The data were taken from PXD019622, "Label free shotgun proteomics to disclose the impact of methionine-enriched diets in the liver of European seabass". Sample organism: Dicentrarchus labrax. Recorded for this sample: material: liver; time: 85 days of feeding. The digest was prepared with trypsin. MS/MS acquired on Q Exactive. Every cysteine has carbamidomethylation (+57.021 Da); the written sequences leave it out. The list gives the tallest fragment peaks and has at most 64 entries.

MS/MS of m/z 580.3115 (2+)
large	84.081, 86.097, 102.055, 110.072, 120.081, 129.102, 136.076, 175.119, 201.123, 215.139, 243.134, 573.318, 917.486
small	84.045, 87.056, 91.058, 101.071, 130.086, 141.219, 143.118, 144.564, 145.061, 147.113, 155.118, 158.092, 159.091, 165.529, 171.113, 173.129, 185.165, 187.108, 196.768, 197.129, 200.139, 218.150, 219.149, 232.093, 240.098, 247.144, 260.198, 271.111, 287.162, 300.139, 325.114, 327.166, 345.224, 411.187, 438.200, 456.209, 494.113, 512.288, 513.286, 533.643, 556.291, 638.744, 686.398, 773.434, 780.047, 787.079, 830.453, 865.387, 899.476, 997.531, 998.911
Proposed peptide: LESGSLPMAVR
ID confidence: 0.99
Monoisotopic mass: 1158.6067 Da | Precursor mass error: +1.5 ppm | Intensity explained: 66% | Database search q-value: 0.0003 | Protein: Protein transport protein Sec24C (sec24c, A0A8C4IK23) | Location: 1141-1151 | Taxon: Dicentrarchus labrax
Ion assignments: imm(L/I) (86.097) | y(5) (573.318) | a(2) (215.139) | y(9) (917.486) | b(2) (243.134) | y(1) (175.119) | internal-SL (201.123) | imm(E) (102.055) | y(7) (773.434) | y(8) (830.453) | internal-AV-28 (143.118) | imm(E-18) (84.045) | y(6) (686.398) | y(5)-17 (556.291) | internal-SGS (232.093) | internal-AV (171.113) | internal-SL-28 (173.129) | y(3) (345.224) | y(5)^2 (287.162) | internal-SG (145.061) | b(5)-18 (456.209) | y(9)-18 (899.476) | internal-PMA (300.139) | y(1)-17 (158.092)